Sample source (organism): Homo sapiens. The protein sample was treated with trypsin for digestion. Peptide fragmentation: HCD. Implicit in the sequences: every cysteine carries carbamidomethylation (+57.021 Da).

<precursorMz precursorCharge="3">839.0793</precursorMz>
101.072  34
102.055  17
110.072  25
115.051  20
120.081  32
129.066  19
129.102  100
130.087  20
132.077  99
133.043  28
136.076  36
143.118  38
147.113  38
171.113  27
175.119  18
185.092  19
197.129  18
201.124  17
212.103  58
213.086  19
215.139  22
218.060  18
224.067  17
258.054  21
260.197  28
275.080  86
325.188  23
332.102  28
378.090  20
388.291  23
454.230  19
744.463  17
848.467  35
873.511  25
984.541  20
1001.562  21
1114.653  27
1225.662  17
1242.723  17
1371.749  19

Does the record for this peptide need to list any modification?
No.

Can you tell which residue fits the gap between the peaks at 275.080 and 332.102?
gap=57.022; residue=glycine (G); residue mass=57.021

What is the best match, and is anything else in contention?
{"NCGCLGASPNLEQLQEENLKLK": "99%"}

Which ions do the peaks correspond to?
y1 at 147.113, y2 at 260.197, y3 at 388.291, y6 at 744.463, y7 at 873.511, y8 at 1001.562, y9 at 1114.653, y11 at 1371.749, y14^2 at 848.467, b2 at 275.080, b3 at 332.102, y1-H2O at 129.102, y1-NH3 at 130.087, y8-NH3 at 984.541, b2-NH3 at 258.054, internal PNL at 325.188, internal CGC at 378.090, internal PNLE at 454.230, Imm-Q at 101.072, Imm-E at 102.055, Imm-C(cam) at 133.043